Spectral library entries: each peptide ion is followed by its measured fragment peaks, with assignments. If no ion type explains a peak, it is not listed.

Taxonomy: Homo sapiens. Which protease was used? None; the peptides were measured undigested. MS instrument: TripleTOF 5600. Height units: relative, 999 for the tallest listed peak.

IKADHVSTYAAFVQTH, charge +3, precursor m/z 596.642
- [110.069, 456] imm. H
- [257.122, 533] y2
- [385.187, 792] y3
- [484.259, 853] y4
- [565.311, 735] b5
- [631.322, 647] y5
- [702.357, 469] y6
- [702.371, 950] b13^2
- [773.390, 999] y7
- [852.442, 795] b8
- [936.467, 472] y8
- [1015.507, 859] b9
- [1037.509, 731] y9
- [1157.606, 747] b11
- [1304.657, 478] b12
- [1475.696, 417] y13
Match confidence: near certain

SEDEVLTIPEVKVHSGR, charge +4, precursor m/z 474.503
- [456.254, 279] y8^2
- [504.774, 218] y9^2
- [555.302, 215] y5
- [560.224, 198] b5
- [683.394, 113] y6
- [756.338, 347] b7-H2O
- [774.343, 167] b7
- [782.449, 78] y14^2
- [782.459, 78] y7
- [869.442, 81] b8-H2O
- [887.440, 81] b8
- [911.498, 547] y8
- [1008.561, 999] y9
Match confidence: near certain